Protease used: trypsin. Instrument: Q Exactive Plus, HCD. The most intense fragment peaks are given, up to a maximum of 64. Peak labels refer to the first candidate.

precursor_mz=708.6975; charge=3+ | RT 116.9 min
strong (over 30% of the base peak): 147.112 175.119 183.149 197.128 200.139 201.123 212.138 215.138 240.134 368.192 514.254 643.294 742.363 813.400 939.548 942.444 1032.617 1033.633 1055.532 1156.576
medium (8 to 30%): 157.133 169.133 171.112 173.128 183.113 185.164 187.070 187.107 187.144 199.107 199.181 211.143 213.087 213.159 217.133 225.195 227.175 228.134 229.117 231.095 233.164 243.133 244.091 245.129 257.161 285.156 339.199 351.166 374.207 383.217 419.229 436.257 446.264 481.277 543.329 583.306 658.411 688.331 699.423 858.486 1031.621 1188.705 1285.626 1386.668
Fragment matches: 175.119 -> y1, 383.217 -> y3, 514.254 -> y4, 643.294 -> y5, 742.363 -> y6, 813.400 -> y7, 942.444 -> y8, 1055.532 -> y9, 1156.576 -> y10, 1285.626 -> y11, 1386.668 -> y12, 240.134 -> b2, 368.192 -> b3, 481.277 -> b4, 351.166 -> b3-NH3, 212.138 -> a2, 171.112 -> internal IG, 173.128 -> internal SL-CO, 183.113 -> internal SL-H2O, 187.144 -> internal LT-CO, 197.128 -> internal LT-H2O, 201.123 -> internal SL, 213.087 -> internal TE-H2O, 215.138 -> internal LT, 229.117 -> internal VE, 231.095 -> internal TE, 243.133 -> internal LE
Peptide: (+26)-VNQIGSLTETLEAVEMAHR
How sure: 85%
Alternatives: anything else (15%)
Precursor error: +1.2 ppm; Observed mass: 2123.071 Da